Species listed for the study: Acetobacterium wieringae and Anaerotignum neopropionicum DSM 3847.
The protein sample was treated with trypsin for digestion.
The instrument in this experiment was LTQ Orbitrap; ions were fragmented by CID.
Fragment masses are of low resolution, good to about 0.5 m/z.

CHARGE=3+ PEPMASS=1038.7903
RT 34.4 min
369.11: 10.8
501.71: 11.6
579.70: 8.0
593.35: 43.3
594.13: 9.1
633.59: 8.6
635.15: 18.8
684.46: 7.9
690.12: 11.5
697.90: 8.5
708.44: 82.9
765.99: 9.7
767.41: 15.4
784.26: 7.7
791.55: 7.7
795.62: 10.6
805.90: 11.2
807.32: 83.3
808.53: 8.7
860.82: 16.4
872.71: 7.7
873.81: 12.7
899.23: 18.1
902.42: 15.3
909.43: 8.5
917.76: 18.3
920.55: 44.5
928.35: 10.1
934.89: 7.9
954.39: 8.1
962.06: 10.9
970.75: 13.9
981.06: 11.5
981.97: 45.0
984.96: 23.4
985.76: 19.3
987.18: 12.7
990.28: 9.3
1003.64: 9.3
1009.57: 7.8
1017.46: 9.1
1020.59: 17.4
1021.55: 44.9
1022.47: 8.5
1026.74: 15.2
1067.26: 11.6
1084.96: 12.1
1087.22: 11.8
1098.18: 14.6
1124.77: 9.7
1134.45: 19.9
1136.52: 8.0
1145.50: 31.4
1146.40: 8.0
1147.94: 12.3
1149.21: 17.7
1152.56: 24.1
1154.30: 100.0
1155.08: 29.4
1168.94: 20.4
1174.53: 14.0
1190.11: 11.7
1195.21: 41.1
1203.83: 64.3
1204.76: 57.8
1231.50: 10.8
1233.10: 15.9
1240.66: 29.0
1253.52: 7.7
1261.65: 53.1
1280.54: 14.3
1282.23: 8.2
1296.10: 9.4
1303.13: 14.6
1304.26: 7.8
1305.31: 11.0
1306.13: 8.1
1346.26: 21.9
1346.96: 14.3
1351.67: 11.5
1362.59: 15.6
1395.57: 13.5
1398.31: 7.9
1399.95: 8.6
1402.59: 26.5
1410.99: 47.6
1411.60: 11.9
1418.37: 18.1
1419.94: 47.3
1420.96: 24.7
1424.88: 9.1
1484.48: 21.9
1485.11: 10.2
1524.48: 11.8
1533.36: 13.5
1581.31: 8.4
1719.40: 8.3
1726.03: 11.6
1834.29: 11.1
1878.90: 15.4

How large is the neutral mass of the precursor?
3113.349 Da, obtained as 3 × (m/z − 1.00728).

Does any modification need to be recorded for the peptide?
The answer is no.

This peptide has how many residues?
27 amino acid residues.

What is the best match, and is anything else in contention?
- VYKEDPVDDLEDDGEDQMTLVDSTEKE | 0.99

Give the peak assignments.
593.35 -> y5, 708.44 -> y6, 767.41 -> b13++, 791.55 -> y14++, 807.32 -> y7, 920.55 -> y8, 962.06 -> y17-H2O++, 981.97 -> b17++, 1021.55 -> y9, 1022.47 -> y9 isotope, 1084.96 -> y19++, 1098.18 -> b19++, 1145.50 -> b20-H2O++, 1152.56 -> y10, 1154.30 -> b20++, 1174.53 -> b10, 1195.21 -> b21-H2O++, 1203.83 -> b21++, 1240.66 -> y22++, 1261.65 -> b22++, 1280.54 -> y11, 1296.10 -> b23-H2O++, 1305.31 -> b23++, 1362.59 -> y24++, 1395.57 -> y12, 1419.94 -> b25++, 1484.48 -> b26++

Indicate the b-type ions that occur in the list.
b10, b13, b17, b19, b20, b21, b22, b23, b25 and b26.